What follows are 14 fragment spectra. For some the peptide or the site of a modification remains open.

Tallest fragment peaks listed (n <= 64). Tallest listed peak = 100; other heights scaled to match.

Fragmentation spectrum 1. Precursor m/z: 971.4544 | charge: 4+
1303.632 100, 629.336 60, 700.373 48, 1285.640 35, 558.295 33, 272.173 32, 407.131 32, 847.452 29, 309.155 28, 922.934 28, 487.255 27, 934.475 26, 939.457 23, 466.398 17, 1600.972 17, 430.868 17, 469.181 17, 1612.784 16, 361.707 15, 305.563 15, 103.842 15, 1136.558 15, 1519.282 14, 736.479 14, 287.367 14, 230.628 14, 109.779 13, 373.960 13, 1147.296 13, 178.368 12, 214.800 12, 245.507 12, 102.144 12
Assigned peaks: 272.173 -> y2 +PR, 487.255 -> y4 +SQ, 558.295 -> y5 +A, 629.336 -> y6 +A, 700.373 -> y7 +A, 847.452 -> y8 +F, 934.475 -> y9 +S, 1303.632 -> b10, 1285.640 -> b10-H2O, 1612.784 -> b13-NH3
Hits:
1) [iTRAQ8plex]-VYGM[Oxidation]SGTSSLPQTPQSTPAIDGGNDS[Phospho]SFAAASQPR (0.20)
2) [iTRAQ8plex]-VYGM[Oxidation]SGTSSLPQTPQST[Phospho]PAIDGGNDSSFAAASQPR (0.15)
3) [iTRAQ8plex]-VYGM[Oxidation]SGTSSLPQT[Phospho]PQSTPAIDGGNDSSFAAASQPR (0.10)
4) [iTRAQ8plex]-VYGM[Oxidation]SGTSSLPQTPQS[Phospho]TPAIDGGNDSSFAAASQPR (0.10)
5) other (0.45)
Precursor neutral mass: 3881.788 Da

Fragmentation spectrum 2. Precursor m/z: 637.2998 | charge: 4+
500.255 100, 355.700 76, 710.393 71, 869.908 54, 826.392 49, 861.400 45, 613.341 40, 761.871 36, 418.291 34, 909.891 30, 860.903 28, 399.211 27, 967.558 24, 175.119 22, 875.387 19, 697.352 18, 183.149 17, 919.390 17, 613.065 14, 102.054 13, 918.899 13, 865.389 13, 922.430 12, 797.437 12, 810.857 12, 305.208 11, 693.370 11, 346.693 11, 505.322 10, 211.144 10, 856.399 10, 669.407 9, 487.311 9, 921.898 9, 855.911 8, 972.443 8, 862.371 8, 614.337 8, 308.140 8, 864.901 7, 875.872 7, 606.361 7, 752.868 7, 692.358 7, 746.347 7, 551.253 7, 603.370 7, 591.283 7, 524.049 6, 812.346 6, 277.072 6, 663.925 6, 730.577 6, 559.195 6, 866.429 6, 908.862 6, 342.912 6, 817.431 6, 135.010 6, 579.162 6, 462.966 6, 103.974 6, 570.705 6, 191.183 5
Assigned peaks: 175.119 -> y1 +R, 399.211 -> y3 +SH, 500.255 -> y4 +T, 613.341 -> y5 +L, 710.393 -> y6 +P, 355.700 -> y6 2+, 797.437 -> y7 +S, 418.291 -> b1 +[iTRAQ8plex]-L, 505.322 -> b2 +S, 746.347 -> b10 2+, 810.857 -> b11 2+ +E, 875.387 -> b12 2+ +E, 918.899 -> b13 2+ +S, 693.370 -> y6-NH3, 346.693 -> y6-H2O 2+, 864.901 -> y15-H3PO4 2+, 972.443 -> y17-H3PO4 2+, 487.311 -> b2-H2O, 697.352 -> b10-H3PO4 2+, 761.871 -> b11-H3PO4 2+, 826.392 -> b12-H3PO4 2+, 869.908 -> b13-H3PO4 2+, 909.891 -> b13-H2O 2+, 183.149 -> int(PL-CO), 211.144 -> int(PL), 102.054 -> immonium E
Hits:
1) [iTRAQ8plex]-LSTNGS[Phospho]FREDEESPLTSHR (0.50)
2) [iTRAQ8plex]-LST[Phospho]NGSFREDEESPLTSHR (0.30)
3) [iTRAQ8plex]-LS[Phospho]TNGSFREDEESPLTSHR (0.15)
Species: Phaeodactylum tricornutum; Precursor neutral mass: 2545.170 Da

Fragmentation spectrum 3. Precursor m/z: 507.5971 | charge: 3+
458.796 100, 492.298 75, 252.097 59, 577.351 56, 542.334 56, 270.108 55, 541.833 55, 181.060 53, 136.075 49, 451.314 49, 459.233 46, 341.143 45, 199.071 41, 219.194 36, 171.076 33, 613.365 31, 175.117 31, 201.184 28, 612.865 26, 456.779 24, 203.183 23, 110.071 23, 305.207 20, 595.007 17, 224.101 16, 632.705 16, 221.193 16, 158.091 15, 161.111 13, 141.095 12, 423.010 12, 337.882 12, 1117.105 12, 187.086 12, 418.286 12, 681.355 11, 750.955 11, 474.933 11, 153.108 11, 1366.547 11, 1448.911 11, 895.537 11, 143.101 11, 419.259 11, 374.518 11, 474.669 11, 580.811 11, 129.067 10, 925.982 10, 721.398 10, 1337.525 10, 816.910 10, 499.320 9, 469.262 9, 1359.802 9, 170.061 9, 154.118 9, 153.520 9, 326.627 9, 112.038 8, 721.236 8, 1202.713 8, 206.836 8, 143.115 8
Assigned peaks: 451.314 -> y1 +K[iTRAQ8plex], 456.779 -> y5 2+, 492.298 -> y6 2+ +A, 541.833 -> y7 2+ +V, 577.351 -> y8 2+ +A, 612.865 -> y9 2+ +A, 419.259 -> y4-H2O 2+, 895.537 -> y5-NH3, 199.071 -> b2-H3PO4, 270.108 -> b3-H3PO4, 341.143 -> b4-H3PO4, 474.933 -> prec-H3PO4 3+, 542.334 -> y7 2+ M+1, 613.365 -> y9 2+ M+1
Hits:
1) [Acetyl]-S[Phospho]SAAVAGTFRK[iTRAQ8plex] (0.65)
2) [Acetyl]-SS[Phospho]AAVAGTFRK[iTRAQ8plex] (0.35)
Species: Phaeodactylum tricornutum; Precursor neutral mass: 1519.769 Da

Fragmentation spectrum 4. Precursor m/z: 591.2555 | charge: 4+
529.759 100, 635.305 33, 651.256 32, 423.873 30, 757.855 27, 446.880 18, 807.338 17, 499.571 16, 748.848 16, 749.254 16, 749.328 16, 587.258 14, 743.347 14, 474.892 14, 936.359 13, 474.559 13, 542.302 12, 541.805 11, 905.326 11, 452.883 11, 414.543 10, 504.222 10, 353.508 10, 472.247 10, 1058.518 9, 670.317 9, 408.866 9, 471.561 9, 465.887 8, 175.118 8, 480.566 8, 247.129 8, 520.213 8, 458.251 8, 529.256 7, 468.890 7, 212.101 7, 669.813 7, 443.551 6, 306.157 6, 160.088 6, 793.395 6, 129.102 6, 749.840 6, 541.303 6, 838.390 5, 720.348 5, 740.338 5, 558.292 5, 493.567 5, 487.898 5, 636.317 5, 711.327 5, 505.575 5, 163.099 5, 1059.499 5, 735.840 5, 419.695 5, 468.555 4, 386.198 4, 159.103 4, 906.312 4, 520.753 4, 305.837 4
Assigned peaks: 175.118 -> y1 +R, 306.157 -> y2 +M, 905.326 -> y7, 472.247 -> b5 2+, 1058.518 -> b6 +D, 529.759 -> b6 2+, 353.508 -> b6 3+, 635.305 -> b8 2+ +PN, 423.873 -> b8 3+, 452.883 -> b9 3+ +S, 757.855 -> b11 2+ +TG, 505.575 -> b11 3+, 504.222 -> y4-H3PO4, 651.256 -> y5-H3PO4, 807.338 -> y7-H3PO4, 520.753 -> b6-H2O 2+, 669.813 -> b9-H2O 2+, 748.848 -> b11-H2O 2+, 212.101 -> int(PN), 670.317 -> b9-H2O 2+ M+1
Hits:
1) [iTRAQ8plex]-DRETHDPNSTGVM[Oxidation]ES[Phospho]MR (0.70)
2) [iTRAQ8plex]-DRETHDPNSTGVMES[Phospho]M[Oxidation]R (0.25)
Species: Phaeodactylum tricornutum; Precursor neutral mass: 2360.993 Da

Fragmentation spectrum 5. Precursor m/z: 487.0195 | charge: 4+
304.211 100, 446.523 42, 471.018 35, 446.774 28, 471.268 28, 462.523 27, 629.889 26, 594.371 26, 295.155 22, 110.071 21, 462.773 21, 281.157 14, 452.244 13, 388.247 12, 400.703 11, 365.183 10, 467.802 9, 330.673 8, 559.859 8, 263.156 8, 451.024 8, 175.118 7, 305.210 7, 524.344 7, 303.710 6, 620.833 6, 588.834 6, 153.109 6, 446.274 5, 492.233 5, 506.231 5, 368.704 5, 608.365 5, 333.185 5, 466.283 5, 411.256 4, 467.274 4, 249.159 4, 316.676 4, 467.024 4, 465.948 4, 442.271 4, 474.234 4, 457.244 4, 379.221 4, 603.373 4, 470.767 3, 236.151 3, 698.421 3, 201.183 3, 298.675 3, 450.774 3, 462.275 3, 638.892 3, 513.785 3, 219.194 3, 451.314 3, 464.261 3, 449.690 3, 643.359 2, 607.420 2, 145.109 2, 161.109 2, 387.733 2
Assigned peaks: 175.118 -> y1 +R, 607.420 -> y2 +K[iTRAQ8plex], 304.211 -> y2 2+, 411.256 -> y4 2+ +VD, 467.802 -> y5 2+ +L, 524.344 -> y6 2+ +L, 559.859 -> y7 2+ +A, 643.359 -> y8 2+ +S[Phospho], 452.244 -> b1 +[iTRAQ8plex]-M[Oxidation], 295.155 -> b2 2+ +H, 330.673 -> b3 2+ +A, 449.690 -> b5 2+ +S[Phospho]A, 506.231 -> b6 2+ +L, 594.371 -> y8-H3PO4 2+, 629.889 -> y9-H3PO4 2+, 698.421 -> y10-H3PO4 2+, 365.183 -> b4-H3PO4 2+, 400.703 -> b5-H3PO4 2+, 457.244 -> b6-H3PO4 2+, 513.785 -> b7-H3PO4 2+, 620.833 -> b9-H3PO4 2+, 462.523 -> prec-H3PO4 4+, 471.018 -> prec-CH4SO 4+, 110.071 -> immonium H, 305.210 -> tag ion, 462.773 -> prec-H3PO4 4+ M+1, 471.268 -> prec-CH4SO 4+ M+1
Hits:
1) [iTRAQ8plex]-M[Oxidation]HAS[Phospho]ALLVDK[iTRAQ8plex]R (0.99)
Chemical formula: C67[13C]14H142N23[15N]2O25PS; Species: Phaeodactylum tricornutum; Precursor neutral mass: 1944.049 Da

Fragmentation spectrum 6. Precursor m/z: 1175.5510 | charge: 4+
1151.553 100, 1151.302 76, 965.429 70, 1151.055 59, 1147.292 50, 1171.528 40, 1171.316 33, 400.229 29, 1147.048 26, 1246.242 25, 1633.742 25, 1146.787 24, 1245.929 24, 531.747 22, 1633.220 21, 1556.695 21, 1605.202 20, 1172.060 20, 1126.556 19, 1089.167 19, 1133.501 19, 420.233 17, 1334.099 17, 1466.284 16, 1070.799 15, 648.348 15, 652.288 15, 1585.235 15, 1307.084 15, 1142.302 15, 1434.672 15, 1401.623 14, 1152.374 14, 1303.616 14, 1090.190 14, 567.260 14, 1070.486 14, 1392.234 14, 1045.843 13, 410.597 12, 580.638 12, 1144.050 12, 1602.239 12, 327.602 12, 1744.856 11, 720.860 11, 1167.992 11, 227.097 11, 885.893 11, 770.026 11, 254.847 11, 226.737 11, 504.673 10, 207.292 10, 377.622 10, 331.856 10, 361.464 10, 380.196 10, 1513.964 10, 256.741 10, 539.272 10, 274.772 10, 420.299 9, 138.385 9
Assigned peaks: 400.229 -> y3 +PQR, 720.860 -> y10 2+, 1334.099 -> y22 2+, 1633.220 -> y28 2+, 1089.167 -> y28 3+, 420.233 -> b1 +[iTRAQ8plex]-D, 648.348 -> b3 +ID, 965.429 -> b6 +DSD, 1133.501 -> b8 +PA, 1434.672 -> b11 +STI, 1171.528 -> b20 2+, 1126.556 -> y7-NH3, 1744.856 -> y14-H3PO4, 1070.486 -> y17-H2O 2+, 1303.616 -> b10-H2O, 1151.055 -> prec-H3PO4 4+, 1151.302 -> prec-H3PO4 4+ M+1, 1151.553 -> prec-H3PO4 4+ M+2
Hits:
1) [iTRAQ8plex]-DIDDSDPASTIGPETTLGHDTVADETDEGPEAGK[iTRAQ8plex]SS[Phospho]PQR (0.50)
2) [iTRAQ8plex]-DIDDSDPASTIGPETTLGHDTVADETDEGPEAGK[iTRAQ8plex]S[Phospho]SPQR (0.10)
3) other (0.40)
Precursor neutral mass: 4698.175 Da

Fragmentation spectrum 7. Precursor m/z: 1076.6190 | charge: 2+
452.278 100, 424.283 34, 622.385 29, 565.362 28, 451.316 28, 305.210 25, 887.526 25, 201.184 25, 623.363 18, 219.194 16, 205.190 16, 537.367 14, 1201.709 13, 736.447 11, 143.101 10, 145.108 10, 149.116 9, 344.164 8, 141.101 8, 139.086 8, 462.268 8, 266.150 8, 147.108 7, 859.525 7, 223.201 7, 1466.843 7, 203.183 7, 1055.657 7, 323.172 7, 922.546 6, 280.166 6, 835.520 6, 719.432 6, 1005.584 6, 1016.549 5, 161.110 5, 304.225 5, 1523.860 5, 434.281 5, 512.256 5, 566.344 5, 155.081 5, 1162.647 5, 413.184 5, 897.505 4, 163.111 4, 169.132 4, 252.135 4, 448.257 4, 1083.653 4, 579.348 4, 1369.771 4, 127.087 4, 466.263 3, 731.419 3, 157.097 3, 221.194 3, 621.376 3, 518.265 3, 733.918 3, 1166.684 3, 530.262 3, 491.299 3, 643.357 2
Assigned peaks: 451.316 -> y1 +K[iTRAQ8plex], 566.344 -> y2 +D, 623.363 -> y3 +G, 736.447 -> y4 +L, 835.520 -> y5 +V, 922.546 -> y6 +S, 452.278 -> b1 +[iTRAQ8plex]-F, 565.362 -> b2 +I, 622.385 -> b3 +G, 719.432 -> b4 +P, 887.526 -> b6 +PA, 1083.653 -> b8 +PV, 1005.584 -> y7-CH4SO, 1201.709 -> y9-CH4SO, 1466.843 -> y12-CH4SO, 1523.860 -> y13-CH4SO, 1166.684 -> b9-CH4SO, 424.283 -> a1, 537.367 -> a2, 859.525 -> a6, 1055.657 -> a8, 127.087 -> int(GP-CO), 155.081 -> int(GP), 252.135 -> int(GPP), 266.150 -> int(PPA), 323.172 -> int(GPPA), 344.164 -> int(PVM[Oxidation]), 462.268 -> int(PPAPV), 530.262 -> int(PVM[Oxidation]SV), 305.210 -> tag ion
Hits:
1) [iTRAQ8plex]-FIGPPAPVM[Oxidation]SVLGDK[iTRAQ8plex] (0.99)
Chemical formula: C85[13C]14H162N22[15N]2O26S; Species: Phaeodactylum tricornutum; Precursor neutral mass: 2151.223 Da

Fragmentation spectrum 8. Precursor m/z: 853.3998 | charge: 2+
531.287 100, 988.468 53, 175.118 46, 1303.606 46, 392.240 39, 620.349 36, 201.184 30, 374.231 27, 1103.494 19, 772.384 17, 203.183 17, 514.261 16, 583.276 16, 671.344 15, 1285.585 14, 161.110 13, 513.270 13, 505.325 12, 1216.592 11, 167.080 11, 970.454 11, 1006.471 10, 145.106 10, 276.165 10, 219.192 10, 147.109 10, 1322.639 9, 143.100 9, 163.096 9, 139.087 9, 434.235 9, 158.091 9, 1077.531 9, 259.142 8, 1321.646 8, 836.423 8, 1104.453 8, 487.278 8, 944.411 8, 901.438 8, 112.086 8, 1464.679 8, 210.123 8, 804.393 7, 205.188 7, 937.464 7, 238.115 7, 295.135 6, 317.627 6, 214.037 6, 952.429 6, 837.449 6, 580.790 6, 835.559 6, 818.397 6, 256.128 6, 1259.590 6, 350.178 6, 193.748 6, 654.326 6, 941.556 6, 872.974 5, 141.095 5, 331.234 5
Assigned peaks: 175.118 -> y1 +R, 276.165 -> y2 +T, 434.235 -> y4 +GT, 531.287 -> y5 +P, 392.240 -> b1 +[iTRAQ8plex]-S, 505.325 -> b2 +I, 620.349 -> b3 +D, 836.423 -> b5 +SE, 937.464 -> b6 +T, 158.091 -> y1-NH3, 259.142 -> y2-NH3, 513.270 -> y5-H2O, 514.261 -> y5-NH3, 671.344 -> y7-H3PO4, 772.384 -> y8-H3PO4, 901.438 -> y9-H3PO4, 988.468 -> y10-H3PO4, 1103.494 -> y11-H3PO4, 1216.592 -> y12-H3PO4, 1077.531 -> b8-H3PO4, 804.393 -> prec-H3PO4 2+, 238.115 -> int(PGT-H2O), 256.128 -> int(PGT), 112.086 -> immonium R-NH3
Hits:
1) [iTRAQ8plex]-SIDSETAS[Phospho]PGTTR (0.99)
Chemical formula: C59[13C]7H113N19[15N]O30P; Species: Phaeodactylum tricornutum; Precursor neutral mass: 1704.785 Da

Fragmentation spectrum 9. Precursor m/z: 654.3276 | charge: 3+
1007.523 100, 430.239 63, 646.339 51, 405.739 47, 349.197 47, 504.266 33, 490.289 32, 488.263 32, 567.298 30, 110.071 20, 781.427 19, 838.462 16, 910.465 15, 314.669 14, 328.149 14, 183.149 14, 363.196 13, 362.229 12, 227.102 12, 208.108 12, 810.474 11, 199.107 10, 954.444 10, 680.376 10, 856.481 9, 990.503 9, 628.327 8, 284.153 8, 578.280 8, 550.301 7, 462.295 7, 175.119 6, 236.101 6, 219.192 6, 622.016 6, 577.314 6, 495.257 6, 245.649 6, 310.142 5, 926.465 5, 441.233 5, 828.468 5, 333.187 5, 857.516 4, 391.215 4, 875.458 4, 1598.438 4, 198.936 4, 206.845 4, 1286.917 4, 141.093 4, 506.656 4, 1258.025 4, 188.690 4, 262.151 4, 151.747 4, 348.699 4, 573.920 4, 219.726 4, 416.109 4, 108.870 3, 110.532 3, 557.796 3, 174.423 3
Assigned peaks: 175.119 -> y1 +R, 262.151 -> y2 +S, 333.187 -> y3 +A, 430.239 -> y4 +P, 567.298 -> y5 +H, 284.153 -> y5 2+, 680.376 -> y6 +L, 781.427 -> y7 +T, 391.215 -> y7 2+, 910.465 -> y8 +E, 1007.523 -> y9 +P, 504.266 -> y9 2+, 362.229 -> b1 +[iTRAQ8plex]-G, 490.289 -> b2 +Q, 577.314 -> b3 +S, 954.444 -> b6 +S[Phospho]PI, 990.503 -> y9-NH3, 495.257 -> y9-H2O 2+, 646.339 -> b4-H3PO4, 856.481 -> b6-H3PO4, 462.295 -> a2, 926.465 -> a6, 199.107 -> int(PE-CO), 227.102 -> int(PE), 328.149 -> int(PET), 441.233 -> int(IPET), 110.071 -> immonium H
Hits:
1) [iTRAQ8plex]-GQSS[Phospho]PIPETLHPASR (0.98)
Chemical formula: C74[13C]7H134N24[15N]O29P; Species: Phaeodactylum tricornutum; Precursor neutral mass: 1959.961 Da

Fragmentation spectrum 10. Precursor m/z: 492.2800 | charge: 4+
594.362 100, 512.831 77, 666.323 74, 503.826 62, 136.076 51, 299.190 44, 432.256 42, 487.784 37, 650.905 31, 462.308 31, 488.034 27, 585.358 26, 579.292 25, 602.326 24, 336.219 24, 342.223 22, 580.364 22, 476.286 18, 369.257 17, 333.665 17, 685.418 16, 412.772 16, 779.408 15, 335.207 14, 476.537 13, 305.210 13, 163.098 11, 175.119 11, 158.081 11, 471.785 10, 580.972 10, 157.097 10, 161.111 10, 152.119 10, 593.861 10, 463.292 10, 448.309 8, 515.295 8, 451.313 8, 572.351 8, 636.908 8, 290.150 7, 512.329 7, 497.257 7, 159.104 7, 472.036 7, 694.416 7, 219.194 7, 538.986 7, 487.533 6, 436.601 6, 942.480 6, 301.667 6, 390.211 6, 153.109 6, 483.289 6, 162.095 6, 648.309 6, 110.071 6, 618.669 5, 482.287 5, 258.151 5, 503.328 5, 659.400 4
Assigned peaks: 175.119 -> y1 +R, 432.256 -> y4 +GSI, 579.292 -> y5 +M[Oxidation], 290.150 -> y5 2+, 666.323 -> y6 +S, 333.665 -> y6 2+, 779.408 -> y7 +L, 390.211 -> y7 2+, 942.480 -> y8 +Y, 369.257 -> b1 2+ +[iTRAQ8plex]-K[iTRAQ8plex], 412.772 -> b2 2+ +S, 462.308 -> b3 2+ +V, 512.831 -> b4 2+ +T, 594.362 -> b5 2+ +Y, 650.905 -> b6 2+ +L, 694.416 -> b7 2+ +S, 515.295 -> y5-CH4SO, 258.151 -> y5-CH4SO 2+, 602.326 -> y6-CH4SO, 648.309 -> y6-H2O, 301.667 -> y6-CH4SO 2+, 503.826 -> b4-H2O 2+, 585.358 -> b5-H2O 2+, 685.418 -> b7-H2O 2+, 476.286 -> prec-CH4SO 4+, 487.784 -> prec-H2O 4+, 488.034 -> prec-NH3 4+, 136.076 -> immonium Y, 305.210 -> tag ion, 476.537 -> prec-CH4SO 4+ M+1
Hits:
1) [iTRAQ8plex]-K[iTRAQ8plex]SVTYLSM[Oxidation]GSIR (0.90)
Chemical formula: C72[13C]14H148N22[15N]2O25S; Species: Phaeodactylum tricornutum; Precursor neutral mass: 1965.091 Da

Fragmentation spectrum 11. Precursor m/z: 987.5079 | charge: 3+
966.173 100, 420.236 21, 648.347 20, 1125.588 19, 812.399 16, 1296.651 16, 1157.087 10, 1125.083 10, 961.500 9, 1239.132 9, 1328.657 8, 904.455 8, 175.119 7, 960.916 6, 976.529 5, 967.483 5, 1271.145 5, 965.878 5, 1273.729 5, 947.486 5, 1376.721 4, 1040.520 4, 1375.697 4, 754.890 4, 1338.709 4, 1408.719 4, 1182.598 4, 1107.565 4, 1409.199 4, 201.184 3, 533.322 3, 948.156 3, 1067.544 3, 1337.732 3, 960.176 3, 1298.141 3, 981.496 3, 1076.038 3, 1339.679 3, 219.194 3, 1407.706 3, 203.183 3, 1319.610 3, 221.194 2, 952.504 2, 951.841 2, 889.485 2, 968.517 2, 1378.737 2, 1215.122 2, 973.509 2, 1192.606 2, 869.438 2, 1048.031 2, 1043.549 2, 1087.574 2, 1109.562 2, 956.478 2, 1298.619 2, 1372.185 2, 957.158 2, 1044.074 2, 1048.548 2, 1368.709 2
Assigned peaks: 175.119 -> y1 +R, 1040.520 -> y10, 1337.732 -> y13 +LAI, 947.486 -> y18 2+, 1271.145 -> y24 2+, 420.236 -> b1 +[iTRAQ8plex]-D, 533.322 -> b2 +L, 648.347 -> b3 +D, 1067.544 -> b7, 754.890 -> b11 2+, 812.399 -> b12 2+ +D, 904.455 -> b14 2+ +LA, 1048.031 -> b17 2+ +ISS, 1157.087 -> b19 2+ +FA, 1192.606 -> b20 2+ +A, 889.485 -> y9-CH4SO, 1273.729 -> y13-CH4SO, 1376.721 -> b10-NH3, 952.504 -> b15-NH3 2+, 966.173 -> prec-CH4SO 3+, 981.496 -> prec-H2O 3+
Hits:
1) [iTRAQ8plex]-DLDYGAQLGRDDLAISSFAAM[Oxidation]AIAR (0.99)
Chemical formula: C121[13C]7H206N35[15N]O42S; Species: Phaeodactylum tricornutum; Precursor neutral mass: 2959.502 Da

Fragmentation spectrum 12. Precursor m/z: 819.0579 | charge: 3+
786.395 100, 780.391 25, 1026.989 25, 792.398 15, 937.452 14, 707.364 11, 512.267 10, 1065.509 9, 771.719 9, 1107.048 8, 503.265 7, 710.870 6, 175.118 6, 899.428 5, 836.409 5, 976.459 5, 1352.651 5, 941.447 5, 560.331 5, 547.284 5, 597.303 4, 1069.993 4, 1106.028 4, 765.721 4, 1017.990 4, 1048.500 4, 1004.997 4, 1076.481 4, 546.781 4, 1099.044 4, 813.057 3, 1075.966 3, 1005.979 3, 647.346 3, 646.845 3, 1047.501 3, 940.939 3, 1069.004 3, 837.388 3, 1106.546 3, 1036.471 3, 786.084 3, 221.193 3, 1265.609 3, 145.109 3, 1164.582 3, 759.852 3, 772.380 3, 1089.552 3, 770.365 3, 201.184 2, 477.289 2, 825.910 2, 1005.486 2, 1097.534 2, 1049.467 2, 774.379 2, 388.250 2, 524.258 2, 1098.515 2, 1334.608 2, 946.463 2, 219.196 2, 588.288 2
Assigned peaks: 175.118 -> y1 +R, 707.364 -> y7, 836.409 -> y8 +E, 937.452 -> y9 +T, 1065.509 -> y10 +Q, 1164.582 -> y11 +V, 1265.609 -> y12 +T, 1352.651 -> y13 +S, 899.428 -> y17 2+, 477.289 -> b2 +[iTRAQ8plex]-TA, 759.852 -> b11 2+, 1047.501 -> y10-H2O, 524.258 -> y10-H2O 2+, 940.939 -> y18-H3PO4 2+, 976.459 -> y19-H3PO4 2+, 560.331 -> b3-H3PO4, 503.265 -> b7-H3PO4 2+, 546.781 -> b8-H3PO4 2+, 597.303 -> b9-H3PO4 2+, 646.845 -> b10-H3PO4 2+, 710.870 -> b11-H3PO4 2+, 825.910 -> b13-H3PO4 2+, 786.395 -> prec-H3PO4 3+, 813.057 -> prec-H2O 3+, 547.284 -> b8-H3PO4 2+ M+1, 647.346 -> b10-H3PO4 2+ M+1, 941.447 -> y18-H3PO4 2+ M+1, 1048.500 -> y10-H2O M+1
Hits:
1) [iTRAQ8plex]-TAT[Phospho]SRSDSTVQTEGTTATTR (0.80)
2) [iTRAQ8plex]-TATS[Phospho]RSDSTVQTEGTTATTR (0.05)
3) [iTRAQ8plex]-TATSRS[Phospho]DSTVQTEGTTATTR (0.05)
Species: Phaeodactylum tricornutum; Precursor neutral mass: 2454.152 Da

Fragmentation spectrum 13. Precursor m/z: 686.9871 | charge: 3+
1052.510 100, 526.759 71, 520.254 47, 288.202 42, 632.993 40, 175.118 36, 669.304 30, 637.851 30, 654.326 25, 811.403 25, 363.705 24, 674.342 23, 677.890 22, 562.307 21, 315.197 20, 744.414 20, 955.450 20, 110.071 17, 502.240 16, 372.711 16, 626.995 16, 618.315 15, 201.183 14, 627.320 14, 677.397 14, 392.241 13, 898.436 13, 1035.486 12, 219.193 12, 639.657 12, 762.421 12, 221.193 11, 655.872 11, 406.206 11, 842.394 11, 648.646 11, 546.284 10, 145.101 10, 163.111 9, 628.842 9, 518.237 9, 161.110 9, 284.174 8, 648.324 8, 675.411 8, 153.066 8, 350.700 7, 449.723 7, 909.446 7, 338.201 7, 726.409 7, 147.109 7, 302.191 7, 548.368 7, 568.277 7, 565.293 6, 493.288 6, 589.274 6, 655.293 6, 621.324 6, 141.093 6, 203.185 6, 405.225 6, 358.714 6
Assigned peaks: 175.118 -> y1 +R, 288.202 -> y2 +L, 546.284 -> y4 +EE, 674.342 -> y5 +Q, 811.403 -> y6 +H, 406.206 -> y6 2+, 898.436 -> y7 +S, 449.723 -> y7 2+, 955.450 -> y8 +G, 1052.510 -> y9 +P, 526.759 -> y9 2+, 392.241 -> b1 +[iTRAQ8plex]-S, 493.288 -> b2 +T, 1035.486 -> y9-NH3, 518.237 -> y9-NH3 2+, 562.307 -> b3-H3PO4, 762.421 -> b5-H3PO4, 842.394 -> b5-H2O, 654.326 -> prec-H3PO4 3+, 110.071 -> immonium H
Hits:
1) [iTRAQ8plex]-STS[Phospho]LSM[Oxidation]PGSHQEELR (0.90)
Chemical formula: C74[13C]7H136N24[15N]O33PS; Species: Phaeodactylum tricornutum; Precursor neutral mass: 2057.939 Da

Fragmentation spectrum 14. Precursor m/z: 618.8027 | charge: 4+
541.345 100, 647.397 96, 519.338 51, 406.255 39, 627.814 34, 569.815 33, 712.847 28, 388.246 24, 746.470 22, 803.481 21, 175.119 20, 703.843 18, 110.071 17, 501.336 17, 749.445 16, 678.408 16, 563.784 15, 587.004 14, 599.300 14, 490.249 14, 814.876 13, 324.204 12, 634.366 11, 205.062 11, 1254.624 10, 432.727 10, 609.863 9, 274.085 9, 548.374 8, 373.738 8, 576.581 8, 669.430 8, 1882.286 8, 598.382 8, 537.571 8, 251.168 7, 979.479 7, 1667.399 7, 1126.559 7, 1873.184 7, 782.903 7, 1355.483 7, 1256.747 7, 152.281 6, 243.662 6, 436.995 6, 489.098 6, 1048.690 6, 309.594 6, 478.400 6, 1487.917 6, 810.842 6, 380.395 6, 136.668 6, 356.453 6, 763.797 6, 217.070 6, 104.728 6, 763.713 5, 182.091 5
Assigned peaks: 175.119 -> y1 +R, 541.345 -> y5, 678.408 -> y6 +H, 749.445 -> y7 +A, 979.479 -> y9 +DD, 490.249 -> y9 2+, 1126.559 -> y10 +F, 563.784 -> y10 2+, 599.300 -> y11 2+ +A, 1254.624 -> y12 +G, 627.814 -> y12 2+, 406.255 -> b1 +[iTRAQ8plex]-T, 519.338 -> b2 +I, 647.397 -> b3 +Q, 746.470 -> b4 +V, 803.481 -> b5 +G, 712.847 -> y14-H3PO4 2+, 814.876 -> y16-H3PO4 2+, 501.336 -> b2-H2O, 205.062 -> int(GM[Oxidation]), 110.071 -> immonium H
Hits:
1) [iTRAQ8plex]-TIQVGM[Oxidation]S[Phospho]TGAFDDAHPGIVR (0.65)
2) [iTRAQ8plex]-TIQVGM[Oxidation]ST[Phospho]GAFDDAHPGIVR (0.30)
Species: Phaeodactylum tricornutum; Precursor neutral mass: 2471.182 Da

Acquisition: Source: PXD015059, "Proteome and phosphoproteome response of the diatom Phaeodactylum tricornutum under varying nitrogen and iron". Taxon: Phaeodactylum tricornutum. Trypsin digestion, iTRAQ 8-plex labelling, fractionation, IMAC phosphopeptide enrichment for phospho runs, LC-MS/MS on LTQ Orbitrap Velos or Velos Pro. Proteolytic enzyme: trypsin. Measured on LTQ Orbitrap Velos.